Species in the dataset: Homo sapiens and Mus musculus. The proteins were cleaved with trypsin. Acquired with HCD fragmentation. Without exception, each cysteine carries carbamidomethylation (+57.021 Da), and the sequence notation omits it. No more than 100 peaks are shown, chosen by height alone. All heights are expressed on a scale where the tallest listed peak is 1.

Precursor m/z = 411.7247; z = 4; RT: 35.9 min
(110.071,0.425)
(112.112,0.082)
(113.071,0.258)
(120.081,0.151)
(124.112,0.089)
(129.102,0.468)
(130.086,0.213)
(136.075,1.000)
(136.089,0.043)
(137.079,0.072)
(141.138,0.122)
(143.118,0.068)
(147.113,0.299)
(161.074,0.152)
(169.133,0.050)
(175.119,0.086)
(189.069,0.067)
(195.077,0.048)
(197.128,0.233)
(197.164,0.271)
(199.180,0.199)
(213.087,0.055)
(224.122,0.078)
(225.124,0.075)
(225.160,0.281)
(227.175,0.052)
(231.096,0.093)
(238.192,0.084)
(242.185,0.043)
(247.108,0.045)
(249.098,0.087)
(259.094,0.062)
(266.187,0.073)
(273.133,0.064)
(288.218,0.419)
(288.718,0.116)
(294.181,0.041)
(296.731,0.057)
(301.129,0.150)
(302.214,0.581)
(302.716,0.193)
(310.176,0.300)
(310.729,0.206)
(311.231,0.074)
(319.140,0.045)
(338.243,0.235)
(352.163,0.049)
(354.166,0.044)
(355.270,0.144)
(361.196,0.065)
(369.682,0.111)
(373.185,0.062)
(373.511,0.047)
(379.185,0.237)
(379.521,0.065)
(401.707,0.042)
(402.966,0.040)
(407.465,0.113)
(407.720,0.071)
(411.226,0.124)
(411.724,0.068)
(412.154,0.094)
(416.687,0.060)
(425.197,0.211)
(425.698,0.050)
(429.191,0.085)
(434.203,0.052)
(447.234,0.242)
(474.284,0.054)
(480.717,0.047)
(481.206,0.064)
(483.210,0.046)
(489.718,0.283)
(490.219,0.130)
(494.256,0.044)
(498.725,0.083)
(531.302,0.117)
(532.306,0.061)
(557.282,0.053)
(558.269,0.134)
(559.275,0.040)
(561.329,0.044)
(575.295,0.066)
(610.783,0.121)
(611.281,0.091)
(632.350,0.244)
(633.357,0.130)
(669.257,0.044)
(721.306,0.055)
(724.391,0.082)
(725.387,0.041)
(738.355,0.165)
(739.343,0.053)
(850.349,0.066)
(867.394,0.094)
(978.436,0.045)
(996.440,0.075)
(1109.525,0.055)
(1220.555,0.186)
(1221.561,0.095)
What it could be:
- KIIPT(-h2o)LEEYQHYK (85%)
Error: -1.3 ppm
Observed mass: 1642.870 Da
Residues whose order the peaks leave open: K1-I2, P4-T5
Fragment ions: 136.08 = imm(Y), 129.10 = y1-H2O, 110.07 = imm(H), 310.18 = y2, 147.11 = y1, 489.72 = y7-H2O++, 225.16 = b2-NH3, 447.23 = y3, 338.24 = b3-NH3, 197.13 = internal T(-h2o)L, 130.09 = y1-NH3, 425.20 = y6-H2O++, 199.18 = internal II-CO, 738.36 = y5, 301.13 = internal HY, 355.27 = b3, 558.27 = y4-NH3, 490.22 = y7-H2O++ iso1, 407.47 = p-NH3++++, 369.68 = y5++, 867.39 = y6, 231.10 = internal EE-CO, 498.73 = y7++, 224.12 = y3++, 996.44 = y7, 137.08 = imm(Y) iso1, 411.72 = p++++, 575.30 = y4, 273.13 = internal HY-CO, 259.09 = internal EE, 1109.53 = y8, 557.28 = y4-H2O, 227.18 = internal II, 434.20 = y6++, 425.70 = y6-H2O++ iso1, 169.13 = b3-H2O++, 978.44 = y7-H2O, 242.19 = b2, 294.18 = internal IPT(-h2o), 559.28 = y4-NH3 iso1